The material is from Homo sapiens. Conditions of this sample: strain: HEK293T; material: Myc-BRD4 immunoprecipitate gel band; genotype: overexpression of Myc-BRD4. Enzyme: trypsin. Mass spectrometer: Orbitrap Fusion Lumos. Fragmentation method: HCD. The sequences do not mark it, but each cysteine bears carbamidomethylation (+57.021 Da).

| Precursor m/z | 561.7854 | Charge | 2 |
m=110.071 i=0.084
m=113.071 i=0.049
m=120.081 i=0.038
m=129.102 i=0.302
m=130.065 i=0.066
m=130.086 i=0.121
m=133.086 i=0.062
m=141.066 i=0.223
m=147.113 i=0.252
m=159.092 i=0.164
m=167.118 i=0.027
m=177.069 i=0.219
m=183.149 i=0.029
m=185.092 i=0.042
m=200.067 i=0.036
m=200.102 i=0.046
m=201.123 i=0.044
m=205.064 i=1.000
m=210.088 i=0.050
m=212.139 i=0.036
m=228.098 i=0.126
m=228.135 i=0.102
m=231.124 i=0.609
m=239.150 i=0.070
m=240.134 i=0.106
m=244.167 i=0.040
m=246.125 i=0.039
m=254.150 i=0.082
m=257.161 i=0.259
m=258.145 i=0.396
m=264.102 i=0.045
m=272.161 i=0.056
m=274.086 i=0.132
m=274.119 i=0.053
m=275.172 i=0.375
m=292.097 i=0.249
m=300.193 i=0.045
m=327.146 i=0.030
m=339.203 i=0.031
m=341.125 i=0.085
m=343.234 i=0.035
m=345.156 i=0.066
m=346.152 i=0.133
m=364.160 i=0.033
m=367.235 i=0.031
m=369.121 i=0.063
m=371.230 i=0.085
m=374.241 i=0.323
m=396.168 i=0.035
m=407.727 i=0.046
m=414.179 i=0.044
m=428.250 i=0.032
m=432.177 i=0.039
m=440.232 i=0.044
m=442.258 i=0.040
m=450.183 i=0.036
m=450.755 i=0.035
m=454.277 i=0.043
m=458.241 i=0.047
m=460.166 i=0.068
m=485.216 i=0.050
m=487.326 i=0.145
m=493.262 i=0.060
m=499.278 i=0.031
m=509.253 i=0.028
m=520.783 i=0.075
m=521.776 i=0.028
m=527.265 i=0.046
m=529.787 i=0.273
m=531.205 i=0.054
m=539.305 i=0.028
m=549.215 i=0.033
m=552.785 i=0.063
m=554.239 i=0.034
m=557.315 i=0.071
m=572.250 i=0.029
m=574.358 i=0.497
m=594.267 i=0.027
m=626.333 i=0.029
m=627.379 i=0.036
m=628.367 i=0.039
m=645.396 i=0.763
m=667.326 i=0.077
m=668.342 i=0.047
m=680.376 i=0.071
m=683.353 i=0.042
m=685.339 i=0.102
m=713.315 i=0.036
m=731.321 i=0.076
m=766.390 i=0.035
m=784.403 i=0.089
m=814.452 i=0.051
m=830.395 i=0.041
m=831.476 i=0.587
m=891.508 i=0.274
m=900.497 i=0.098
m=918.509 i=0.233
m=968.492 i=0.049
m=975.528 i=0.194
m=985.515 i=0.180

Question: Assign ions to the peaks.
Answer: 129.102 [y1-H2O], 130.086 [y1-NH3], 141.066 [b2-CH4SO], 147.113 [y1], 159.092 [immonium W], 177.069 [a2], 201.123 [int(SL)], 205.064 [b2], 228.098 [b3-CH4SO], 228.135 [int(VQ)], 246.125 [int(SW-CO)], 254.150 [int(ASL-H2O)], 257.161 [y2-H2O], 258.145 [y2-NH3], 264.102 [a3], 272.161 [int(ASL)], 274.086 [b3-H2O], 274.119 [int(SW)], 275.172 [y2], 292.097 [b3], 300.193 [int(SLV)], 327.146 [int(SWA-H2O)], 345.156 [int(SWA)], 371.230 [int(ASLV)], 374.241 [y3], 407.727 [y7-NH3 2+], 414.179 [b4-CH4SO], 428.250 [int(SLVQ)], 450.755 [y8-H2O 2+], 458.241 [int(WASL)], 460.166 [b4-H2O], 485.216 [b5-CH4SO], 487.326 [y4], 529.787 [p-CH4SO 2+], 531.205 [b5-H2O], 549.215 [b5], 552.785 [p-H2O 2+], 572.250 [b6-CH4SO], 574.358 [y5], 627.379 [y6-H2O], 628.367 [y6-NH3], 645.396 [y6], 731.321 [b7-H2O], 784.403 [b8-CH4SO], 814.452 [y7-NH3], 830.395 [b8-H2O], 831.476 [y7], 900.497 [y8-H2O], 918.509 [y8], 975.528 [y9]

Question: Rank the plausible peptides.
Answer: {"M[Oxidation]GSWASLVQK": "99%"}